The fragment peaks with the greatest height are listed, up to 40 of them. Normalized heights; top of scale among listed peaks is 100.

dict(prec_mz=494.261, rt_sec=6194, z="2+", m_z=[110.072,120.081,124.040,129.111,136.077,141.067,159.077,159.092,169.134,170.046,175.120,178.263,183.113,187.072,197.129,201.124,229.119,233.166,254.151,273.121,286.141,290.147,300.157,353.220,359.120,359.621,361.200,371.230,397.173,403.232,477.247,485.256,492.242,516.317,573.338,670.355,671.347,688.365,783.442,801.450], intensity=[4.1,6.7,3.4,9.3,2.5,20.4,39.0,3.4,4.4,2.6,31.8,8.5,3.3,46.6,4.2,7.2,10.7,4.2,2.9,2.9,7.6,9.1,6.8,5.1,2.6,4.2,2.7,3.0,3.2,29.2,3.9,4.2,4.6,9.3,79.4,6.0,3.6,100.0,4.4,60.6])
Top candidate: GELDGLIDR [0.99]
Modifications: none
Chemical formula: C41H70N12O16
Theoretical neutral mass: 986.5033 Da
Explained intensity: 81%
Bonds covered: 7 of 8
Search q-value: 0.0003
Source protein: mRNA-binding protein (RHE_CH02699, Q2K6R6)
Organism: Rhizobium etli
Measured neutral mass: 986.507 Da
Fragment assignments: {"y1 +R": 175.120, "y2 +D": 290.147, "y3 +I": 403.232, "y4 +L": 516.317, "y5 +G": 573.338, "y6 +D": 688.365, "y7 +L": 801.450, "b2 +GE": 187.072, "b3 +L": 300.157, "y2-NH3": 273.121, "y6-H2O": 670.355, "y7-H2O": 783.442, "b4-H2O": 397.173, "a2": 159.077, "parent-H2O++": 485.256, "internal LD-CO": 201.124, "internal LD": 229.119, "internal LDG": 286.141}

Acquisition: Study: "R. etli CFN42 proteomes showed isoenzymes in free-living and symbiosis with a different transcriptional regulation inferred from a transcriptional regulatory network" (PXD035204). Taxon: Rhizobium etli CFN 42. Recorded for this sample: strain: CFN42; material: bacteroids from root nodules; setting: symbiosis with Phaseolus vulgaris; time: 18 days post-inoculation. Proteins were proteolysed with trypsin. Fragment spectra were generated by HCD and measured on LTQ.